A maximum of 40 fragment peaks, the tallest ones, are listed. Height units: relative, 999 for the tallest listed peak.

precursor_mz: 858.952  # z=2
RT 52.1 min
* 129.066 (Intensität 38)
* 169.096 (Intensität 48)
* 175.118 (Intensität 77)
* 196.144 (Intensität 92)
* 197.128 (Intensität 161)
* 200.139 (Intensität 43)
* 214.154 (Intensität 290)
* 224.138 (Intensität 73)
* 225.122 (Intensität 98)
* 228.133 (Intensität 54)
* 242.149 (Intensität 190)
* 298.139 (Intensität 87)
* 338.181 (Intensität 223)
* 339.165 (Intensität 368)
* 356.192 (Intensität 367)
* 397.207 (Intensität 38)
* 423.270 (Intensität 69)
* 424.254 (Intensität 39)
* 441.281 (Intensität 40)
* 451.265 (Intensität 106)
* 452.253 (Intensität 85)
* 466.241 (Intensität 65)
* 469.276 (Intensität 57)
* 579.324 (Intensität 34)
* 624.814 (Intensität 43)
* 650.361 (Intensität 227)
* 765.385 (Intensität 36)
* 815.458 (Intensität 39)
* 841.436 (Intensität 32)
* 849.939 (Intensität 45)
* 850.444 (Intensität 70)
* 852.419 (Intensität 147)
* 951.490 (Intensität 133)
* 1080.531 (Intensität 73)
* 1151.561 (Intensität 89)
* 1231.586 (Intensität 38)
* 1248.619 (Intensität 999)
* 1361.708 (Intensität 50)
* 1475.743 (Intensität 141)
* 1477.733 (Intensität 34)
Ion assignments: [(175.118, "y1+"), (466.241, "y3+"), (579.324, "y4+"), (650.361, "y5+"), (765.385, "y6+"), (852.419, "y7+"), (951.490, "y8+"), (1080.531, "y9+"), (1151.561, "y10+"), (1248.619, "y11+"), (624.814, "y11++"), (1361.708, "y12+"), (1475.743, "y13+"), (242.149, "b2+"), (356.192, "b3+"), (469.276, "b4+"), (1231.586, "y11-NH3+"), (224.138, "b2-H2O+"), (225.122, "b2-NH3+"), (338.181, "b3-H2O+"), (339.165, "b3-NH3+"), (451.265, "b4-H2O+"), (452.253, "b4-NH3+"), (214.154, "a2+"), (441.281, "a4+"), (849.939, "prec-H2O++"), (169.096, "int(PA)"), (200.139, "int(IN-CO)"), (228.133, "int(IN)"), (298.139, "int(PAE)"), (397.207, "int(PAEV)"), (850.444, "prec-H2O++ M+1")]
Candidates:
#1 QINLPAEVSDAIYQR - 0.99
Modified residues: none
Explained intensity: 90%
Backbone bonds with an ion: 12 of 14
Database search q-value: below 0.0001
Observed mass: 1715.889 Da

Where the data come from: Protease used: trypsin. Peptides were fragmented with HCD and the spectra were recorded on Q Exactive.